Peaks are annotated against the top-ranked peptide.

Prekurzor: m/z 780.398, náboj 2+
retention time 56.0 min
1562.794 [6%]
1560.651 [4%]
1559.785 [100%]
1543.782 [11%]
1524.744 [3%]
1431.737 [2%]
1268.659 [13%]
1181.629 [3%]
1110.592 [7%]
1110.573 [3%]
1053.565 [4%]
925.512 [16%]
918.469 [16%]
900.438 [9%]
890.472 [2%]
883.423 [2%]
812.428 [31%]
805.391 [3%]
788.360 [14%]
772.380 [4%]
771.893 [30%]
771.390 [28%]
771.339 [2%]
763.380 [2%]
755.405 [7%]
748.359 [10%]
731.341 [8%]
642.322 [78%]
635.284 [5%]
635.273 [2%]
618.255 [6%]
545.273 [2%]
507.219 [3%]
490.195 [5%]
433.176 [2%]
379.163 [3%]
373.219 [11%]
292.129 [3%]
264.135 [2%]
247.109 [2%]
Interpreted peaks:
373.219: y3
545.273: y5
642.322: y6
755.405: y7
812.428: y8
925.512: y9
1053.565: y10
1110.592: y11
1181.629: y12
1268.659: y13
1431.737: y14
292.129: b2
379.163: b3
507.219: b5
635.273: b6
748.359: b7
805.391: b8
918.469: b9
433.176: b4-NH3
490.195: b5-NH3
618.255: b6-NH3
731.341: b7-NH3
788.360: b8-NH3
264.135: a2
890.472: a9
771.390: precursor-H2O++
771.893: precursor-NH3++
1559.785: precursor
Top hit: QYSAGQLGLPGDPTR - confident
Modified residues: none | Backbone bonds with an ion: 11 of 14 | Source protein: Virion protein (A0A6M4B745) | Measured neutral mass: 1558.781 Da | Order not shown by the fragments: G11-D12, P13-R15

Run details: Septimatrevirus and Pbunavirus phages were isolated and characterized for host range against carbapenem-resistant Pseudomonas aeruginosa, cytotoxicity and cocktail stability. Proteomics was used to characterize a purified phage preparation (virion proteins); a single run is deposited. Protein cleavage by trypsin. The mass spectrometer was timsTOF HT.